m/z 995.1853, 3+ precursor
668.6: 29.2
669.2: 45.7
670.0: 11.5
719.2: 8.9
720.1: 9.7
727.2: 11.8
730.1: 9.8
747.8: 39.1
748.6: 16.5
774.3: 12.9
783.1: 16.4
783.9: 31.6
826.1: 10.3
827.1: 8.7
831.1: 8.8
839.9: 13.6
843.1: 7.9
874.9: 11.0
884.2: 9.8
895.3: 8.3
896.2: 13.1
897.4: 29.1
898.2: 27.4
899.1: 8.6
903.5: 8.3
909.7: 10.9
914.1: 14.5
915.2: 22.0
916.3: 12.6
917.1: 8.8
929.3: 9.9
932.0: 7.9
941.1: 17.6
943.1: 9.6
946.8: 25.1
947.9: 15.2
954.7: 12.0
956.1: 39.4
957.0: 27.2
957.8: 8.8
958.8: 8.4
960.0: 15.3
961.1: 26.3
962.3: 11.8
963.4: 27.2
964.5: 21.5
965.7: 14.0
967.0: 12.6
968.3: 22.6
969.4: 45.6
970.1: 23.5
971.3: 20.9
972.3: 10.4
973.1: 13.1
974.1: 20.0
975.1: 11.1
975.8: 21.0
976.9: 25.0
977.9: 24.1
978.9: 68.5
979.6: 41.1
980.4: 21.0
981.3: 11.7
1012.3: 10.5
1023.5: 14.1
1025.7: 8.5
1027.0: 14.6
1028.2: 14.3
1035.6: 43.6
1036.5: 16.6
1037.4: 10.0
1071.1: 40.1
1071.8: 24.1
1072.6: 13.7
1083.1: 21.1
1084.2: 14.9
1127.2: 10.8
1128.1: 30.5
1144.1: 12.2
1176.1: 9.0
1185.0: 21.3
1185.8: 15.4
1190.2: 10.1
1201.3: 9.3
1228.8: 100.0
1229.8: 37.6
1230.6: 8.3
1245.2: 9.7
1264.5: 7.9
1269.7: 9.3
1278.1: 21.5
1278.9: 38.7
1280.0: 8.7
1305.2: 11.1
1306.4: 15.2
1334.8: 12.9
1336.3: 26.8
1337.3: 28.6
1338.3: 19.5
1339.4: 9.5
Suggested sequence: LN(+0.98)SLVSDLALYDIAGTPGVAADVSHINTR
Posterior probability: 90%
Modified residues: deamidation on N2
Formula: C130H211N35O45
Calculated monoisotopic mass: 2982.5298 Da
Precursor mass error: +1.4 ppm
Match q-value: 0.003
Order not shown by the fragments: L1-S3, L4-V5, S6-L8, Y11-D12, I13-A14, G15-R29
Matched peaks:
* 747.8 = y15++
* 839.9 = y17++
* 978.9 = y19++
* 1035.6 = y20++
* 1071.1 = y21++
* 1228.8 = y24++
* 1334.8 = y26++

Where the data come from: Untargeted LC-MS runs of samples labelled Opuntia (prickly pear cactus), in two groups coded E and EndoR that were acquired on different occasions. Proteins were cut into peptides with trypsin. The fragmentation method was CID. Fragment masses are of low resolution, good to about 0.5 m/z.